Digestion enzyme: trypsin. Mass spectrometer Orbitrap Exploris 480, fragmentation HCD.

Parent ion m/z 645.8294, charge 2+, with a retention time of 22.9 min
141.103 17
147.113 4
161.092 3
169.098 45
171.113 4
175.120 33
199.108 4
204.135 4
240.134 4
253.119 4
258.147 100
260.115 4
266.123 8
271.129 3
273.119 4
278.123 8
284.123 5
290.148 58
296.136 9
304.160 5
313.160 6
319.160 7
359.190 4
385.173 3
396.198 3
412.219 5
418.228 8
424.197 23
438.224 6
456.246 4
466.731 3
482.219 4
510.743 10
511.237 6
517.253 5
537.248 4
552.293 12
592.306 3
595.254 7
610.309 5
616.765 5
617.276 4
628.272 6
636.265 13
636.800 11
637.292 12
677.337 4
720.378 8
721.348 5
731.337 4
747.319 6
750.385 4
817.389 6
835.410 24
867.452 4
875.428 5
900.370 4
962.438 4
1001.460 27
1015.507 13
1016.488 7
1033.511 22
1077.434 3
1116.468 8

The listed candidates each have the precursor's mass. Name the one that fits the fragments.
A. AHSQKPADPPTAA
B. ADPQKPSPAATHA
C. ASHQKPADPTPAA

The peptide is ASHQKPADPTPAA (C).

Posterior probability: 99%
Annotated peaks:
y2: 161.09
y3: 258.15
y4: 359.19
y5: 456.25
y9: 867.45
y12^2: 610.31
b3: 296.14
b4: 424.20
b5: 552.29
b7: 720.38
b8: 835.41
b9^2: 466.73
b10: 1033.51
b10^2: 517.25
y3-18: 240.13
y8-18: 721.35
b3-18: 278.12
b8-18: 817.39
b10-18: 1015.51
b10-17: 1016.49
b12-18^2: 592.31
a4: 396.20
int. PA-28: 141.10
int. PA: 169.10
int. PT-28: 171.11
int. PT: 199.11
int. HQ: 266.12
int. PAD: 284.12
int. ADPT: 385.17
int. KPAD: 412.22